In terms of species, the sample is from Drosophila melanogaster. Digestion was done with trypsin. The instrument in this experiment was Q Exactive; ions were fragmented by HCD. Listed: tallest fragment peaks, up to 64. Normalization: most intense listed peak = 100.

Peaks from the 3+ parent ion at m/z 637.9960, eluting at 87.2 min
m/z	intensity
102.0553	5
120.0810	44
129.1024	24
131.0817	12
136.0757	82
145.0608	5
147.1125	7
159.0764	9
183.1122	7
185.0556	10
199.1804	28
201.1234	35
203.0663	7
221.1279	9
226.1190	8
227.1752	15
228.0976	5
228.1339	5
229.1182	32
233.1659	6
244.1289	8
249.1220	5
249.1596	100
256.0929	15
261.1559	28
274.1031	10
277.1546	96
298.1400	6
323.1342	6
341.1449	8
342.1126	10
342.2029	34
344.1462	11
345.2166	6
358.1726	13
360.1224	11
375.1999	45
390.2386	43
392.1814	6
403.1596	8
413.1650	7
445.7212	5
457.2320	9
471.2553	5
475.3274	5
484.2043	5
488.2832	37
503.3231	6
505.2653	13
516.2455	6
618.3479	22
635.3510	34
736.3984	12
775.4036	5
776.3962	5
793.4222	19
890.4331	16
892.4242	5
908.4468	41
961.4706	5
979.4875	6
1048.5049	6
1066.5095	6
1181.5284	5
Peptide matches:
* LYLIDLDSAN[Deamidated]GTFLNNK (confidence 0.99)
Modified residues: deamidation on N10
Formula: C86H134N20O29
Monoisotopic mass: 1910.9626 Da
Protein: RE68879p (Dmel\CG17168, Q9W5Q1)
Location: 348-364
Organism: Drosophila melanogaster
Neutral mass: 1910.966 Da
Stretches of unproven order: L1-Y2, L6-D7
Ion assignments:
102.0553	5	?
120.0810	44	imm. F
129.1024	24	y1-H2O
131.0817	12	y2^2
136.0757	82	imm. Y
145.0608	5	?
147.1125	7	y1
159.0764	9	internal SA
183.1122	7	?
185.0556	10	internal DS-H2O
199.1804	28	internal LI-CO
201.1234	35	internal ID-CO
203.0663	7	internal DS
221.1279	9	internal TF-CO
226.1190	8	?
227.1752	15	internal LI
228.0976	5	?
228.1339	5	internal LN
229.1182	32	internal ID
233.1659	6	?
244.1289	8	y2-NH3
249.1220	5	internal TF
249.1596	100	a2
256.0929	15	internal DSA-H2O
261.1559	28	y2
274.1031	10	internal DSA
277.1546	96	b2
298.1400	6	?
323.1342	6	?
341.1449	8	?
342.1126	10	?
342.2029	34	internal LID
344.1462	11	internal DLD
345.2166	6	?
358.1726	13	y3-NH3
360.1224	11	?
375.1999	45	y3
390.2386	43	b3
392.1814	6	?
403.1596	8	?
413.1650	7	?
445.7212	5	y8-H2O^2
457.2320	9	internal IDLD
471.2553	5	y4-NH3
475.3274	5	a4
484.2043	5	?
488.2832	37	y4
503.3231	6	b4
505.2653	13	internal YLID
516.2455	6	?
618.3479	22	b5
635.3510	34	y5
736.3984	12	y6
775.4036	5	y7-H2O
776.3962	5	y7-NH3
793.4222	19	y7
890.4331	16	y8-H2O
892.4242	5	?
908.4468	41	y8
961.4706	5	y9-H2O
979.4875	6	y9
1048.5049	6	y10-H2O
1066.5095	6	y10
1181.5284	5	?